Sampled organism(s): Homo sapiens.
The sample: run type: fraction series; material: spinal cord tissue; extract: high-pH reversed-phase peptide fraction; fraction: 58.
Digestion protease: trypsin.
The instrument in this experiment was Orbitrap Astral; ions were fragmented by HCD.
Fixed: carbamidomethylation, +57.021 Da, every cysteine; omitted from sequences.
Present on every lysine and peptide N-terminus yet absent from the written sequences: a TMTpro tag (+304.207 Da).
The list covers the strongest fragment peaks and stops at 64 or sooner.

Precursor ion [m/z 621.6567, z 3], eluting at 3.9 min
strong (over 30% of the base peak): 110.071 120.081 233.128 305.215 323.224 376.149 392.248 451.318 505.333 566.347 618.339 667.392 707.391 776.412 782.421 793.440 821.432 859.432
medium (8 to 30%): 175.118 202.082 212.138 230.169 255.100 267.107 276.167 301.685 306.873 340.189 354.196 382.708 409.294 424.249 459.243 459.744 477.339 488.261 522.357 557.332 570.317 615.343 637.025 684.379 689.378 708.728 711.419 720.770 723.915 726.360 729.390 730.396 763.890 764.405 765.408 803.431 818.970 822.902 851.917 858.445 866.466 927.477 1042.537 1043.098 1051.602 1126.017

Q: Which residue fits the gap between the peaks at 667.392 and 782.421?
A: With a residue mass of 115.027, aspartate (D) matches the gap of 115.029.

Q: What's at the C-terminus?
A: It is lysine (K).

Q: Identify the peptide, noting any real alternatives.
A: SIDSNPYDTDK
Confidence: high

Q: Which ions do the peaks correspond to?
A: 821.432 b5, 392.248 b1, 782.421 y4, 505.333 b2, 566.347 y2, 667.392 y3, 305.215 tag ion, 376.149 int(PYD), 707.391 b4, 451.318 y1, 793.440 a5, 689.378 b4-H2O, 765.408 y4-NH3, 927.477 y5-H2O, 803.431 b5-H2O, 477.339 a2, 764.405 y4-H2O, 1042.537 y6, 382.708 y4-H2O++

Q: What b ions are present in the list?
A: b1, b2, b4 and b5.

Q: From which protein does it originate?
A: Vesicle-fusing ATPase (NSF, P46459), residues 106 to 116.

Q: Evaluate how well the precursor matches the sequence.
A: We calculate m/z 621.6591, so the error is -3.9 ppm.